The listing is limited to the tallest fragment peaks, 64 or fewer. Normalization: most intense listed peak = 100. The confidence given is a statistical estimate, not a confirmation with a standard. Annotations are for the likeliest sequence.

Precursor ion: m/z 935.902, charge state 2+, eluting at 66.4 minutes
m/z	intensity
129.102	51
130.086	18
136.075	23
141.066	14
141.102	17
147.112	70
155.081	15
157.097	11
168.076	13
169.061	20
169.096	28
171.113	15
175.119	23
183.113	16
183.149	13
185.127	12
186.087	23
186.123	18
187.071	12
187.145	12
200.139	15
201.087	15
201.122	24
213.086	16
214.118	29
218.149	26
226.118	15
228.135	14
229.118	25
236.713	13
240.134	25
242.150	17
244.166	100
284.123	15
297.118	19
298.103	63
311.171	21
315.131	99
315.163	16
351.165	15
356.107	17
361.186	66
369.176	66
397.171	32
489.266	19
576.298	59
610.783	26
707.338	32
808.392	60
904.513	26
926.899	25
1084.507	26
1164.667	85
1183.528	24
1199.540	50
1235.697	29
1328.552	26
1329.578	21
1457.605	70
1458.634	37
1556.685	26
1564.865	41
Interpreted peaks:
* 147.112 = y1 +K
* 218.149 = y2 +A
* 489.266 = y5 +GDV
* 576.298 = y6 +S
* 707.338 = y7 +M
* 808.392 = y8 +T
* 1084.507 = y10 +FE
* 1199.540 = y11 +D
* 1328.552 = y12 +E
* 1457.605 = y13 +E
* 1556.685 = y14 +V
* 186.087 = b2 +QG
* 315.131 = b3 +E
* 129.102 = y1-H2O
* 130.086 = y1-NH3
* 200.139 = y2-H2O
* 201.122 = y2-NH3
* 168.076 = b2-H2O
* 169.061 = b2-NH3
* 297.118 = b3-H2O
* 298.103 = b3-NH3
* 397.171 = b4-NH3
* 926.899 = precursor-H2O 2+
* 171.113 = int VA
* 187.071 = int GE
* 229.118 = int EV
Peptide call: QGEVEEDFETMSGDVAK - high, 99%
Chemical formula: C77H119N19O33S
Bonds covered: 12 of 16
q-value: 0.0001
Protein match: Uncharacterized protein (PANT1444_LOCUS9349, A0A7S0EKJ9)
Neutral mass: 1869.789 Da

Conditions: The sample derives from Phaeocystis antarctica. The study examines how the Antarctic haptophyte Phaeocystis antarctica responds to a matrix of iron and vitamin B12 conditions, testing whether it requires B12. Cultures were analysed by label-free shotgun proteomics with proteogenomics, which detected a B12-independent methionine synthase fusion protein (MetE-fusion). Tryptic digests of culture proteins; trap and C18 reverse-phase nano-LC (140 min gradient) on a Q Exactive Orbitrap, data-dependent top-10 MS2, label-free. Cleavage enzyme: trypsin. MS instrument: Q Exactive.